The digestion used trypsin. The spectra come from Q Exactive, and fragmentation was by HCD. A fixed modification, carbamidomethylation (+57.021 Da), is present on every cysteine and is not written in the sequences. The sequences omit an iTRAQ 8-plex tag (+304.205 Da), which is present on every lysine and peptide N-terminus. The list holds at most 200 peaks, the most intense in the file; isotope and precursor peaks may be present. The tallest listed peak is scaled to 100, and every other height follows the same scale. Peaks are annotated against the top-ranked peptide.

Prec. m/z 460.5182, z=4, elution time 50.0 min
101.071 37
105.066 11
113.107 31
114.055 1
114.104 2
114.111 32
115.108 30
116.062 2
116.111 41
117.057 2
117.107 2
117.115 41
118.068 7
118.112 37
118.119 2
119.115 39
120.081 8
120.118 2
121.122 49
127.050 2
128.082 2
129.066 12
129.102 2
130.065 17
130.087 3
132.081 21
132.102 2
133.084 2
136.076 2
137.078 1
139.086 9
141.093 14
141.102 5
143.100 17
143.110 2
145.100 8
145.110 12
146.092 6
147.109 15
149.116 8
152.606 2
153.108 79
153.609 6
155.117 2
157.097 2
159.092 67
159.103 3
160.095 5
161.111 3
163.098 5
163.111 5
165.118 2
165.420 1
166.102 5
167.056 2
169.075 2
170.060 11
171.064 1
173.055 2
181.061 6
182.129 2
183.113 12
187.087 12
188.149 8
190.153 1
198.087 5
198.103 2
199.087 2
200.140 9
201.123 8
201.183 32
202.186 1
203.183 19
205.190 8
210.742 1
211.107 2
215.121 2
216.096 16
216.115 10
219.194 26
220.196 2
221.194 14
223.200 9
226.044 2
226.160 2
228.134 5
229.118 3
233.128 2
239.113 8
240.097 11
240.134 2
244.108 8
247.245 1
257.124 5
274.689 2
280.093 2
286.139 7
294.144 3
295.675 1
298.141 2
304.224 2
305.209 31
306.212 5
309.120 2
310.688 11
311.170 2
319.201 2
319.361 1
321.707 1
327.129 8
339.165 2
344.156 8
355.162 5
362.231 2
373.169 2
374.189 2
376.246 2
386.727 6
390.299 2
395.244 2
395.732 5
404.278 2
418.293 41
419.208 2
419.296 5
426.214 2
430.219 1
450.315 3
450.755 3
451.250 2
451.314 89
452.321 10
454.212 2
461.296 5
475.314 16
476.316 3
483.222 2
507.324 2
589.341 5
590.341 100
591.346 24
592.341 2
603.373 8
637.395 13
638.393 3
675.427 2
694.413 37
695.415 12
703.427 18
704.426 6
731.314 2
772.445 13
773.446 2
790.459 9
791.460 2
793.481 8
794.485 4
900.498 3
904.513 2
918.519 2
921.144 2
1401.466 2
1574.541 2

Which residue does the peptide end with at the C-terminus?
The residue is lysine (K).

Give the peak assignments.
451.314 y1 +K, 226.160 y1 2+, 637.395 y2 +W, 319.201 y2 2+, 694.413 y3 +G, 793.481 y4 +V, 418.293 b1 +L, 475.314 b2 +G, 590.341 b3 +D, 703.427 b4 +L, 790.459 b5 +S, 918.519 b6 +Q, 310.688 y2-NH3 2+, 904.513 y5-NH3, 772.445 b5-H2O, 900.498 b6-H2O, 390.299 a1, 675.427 a4, 286.139 int. GDL, 344.156 int. SQQ, 373.169 int. GDLS, 101.071 immonium Q, 159.092 immonium W, 305.209 tag ion, 113.107 reporter ion, 114.104 reporter ion, 114.111 reporter ion, 115.108 reporter ion, 116.111 reporter ion, 117.107 reporter ion, 117.115 reporter ion, 118.112 reporter ion, 118.119 reporter ion, 119.115 reporter ion, 120.118 reporter ion, 121.122 reporter ion, 160.095 immonium W isotope, 306.212 tag ion isotope, 419.296 b1 isotope, 452.321 y1 isotope, 476.316 b2 isotope, 591.346 b3 isotope, 638.393 y2 isotope, 695.415 y3 isotope, 704.426 b4 isotope, 773.446 b5-H2O isotope, 791.460 b5 isotope, 794.485 y4 isotope

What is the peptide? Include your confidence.
#1 LGDLSQQVGWK	0.99

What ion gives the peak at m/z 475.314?
m/z 475.314 is b2: the first 2 residues (LG), charge 1+.

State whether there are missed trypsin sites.
Count: 0.